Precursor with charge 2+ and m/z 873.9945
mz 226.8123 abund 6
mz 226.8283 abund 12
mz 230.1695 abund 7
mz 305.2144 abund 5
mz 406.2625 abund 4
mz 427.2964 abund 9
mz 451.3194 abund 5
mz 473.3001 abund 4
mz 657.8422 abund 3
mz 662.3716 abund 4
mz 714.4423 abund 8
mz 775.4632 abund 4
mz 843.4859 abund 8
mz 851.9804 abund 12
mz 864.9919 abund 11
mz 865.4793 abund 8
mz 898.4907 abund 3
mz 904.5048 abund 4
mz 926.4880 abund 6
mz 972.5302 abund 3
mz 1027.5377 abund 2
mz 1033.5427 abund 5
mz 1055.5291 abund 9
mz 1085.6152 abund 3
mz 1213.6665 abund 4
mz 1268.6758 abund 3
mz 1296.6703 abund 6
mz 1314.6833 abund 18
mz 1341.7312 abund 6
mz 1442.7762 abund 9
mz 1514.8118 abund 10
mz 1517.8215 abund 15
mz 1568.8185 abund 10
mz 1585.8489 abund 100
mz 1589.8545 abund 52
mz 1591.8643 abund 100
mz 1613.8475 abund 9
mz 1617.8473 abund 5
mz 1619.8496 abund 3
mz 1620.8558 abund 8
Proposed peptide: (+304.21)-TQQIEELQK(+304.21) with a sodium ion in place of a proton (+21.982 Da); the site is not settled, 0.75; or another sequence or form, 0.25
Precursor neutral mass: 1745.974 Da
Identified fragments:
| m/z | ion |
|---|---|
| 305.21 | intact tag |
| 406.26 | b1 |
| 451.32 | y1 |
| 662.37 | b3 |
| 775.46 | b4 |
| 843.49 | y4 |
| 864.99 | p-H2O++ |
| 865.48 | p-NH3++ |
| 904.50 | b5 |
| 972.53 | y5 |
| 1027.54 | a6 |
| 1055.53 | b6 |
| 1085.62 | y6 |
| 1213.67 | y7 |
| 1268.68 | a8 |
| 1296.67 | b8 |
| 1341.73 | y8 |

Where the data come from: Proteolysis: trypsin. Recorded on Orbitrap Fusion Lumos.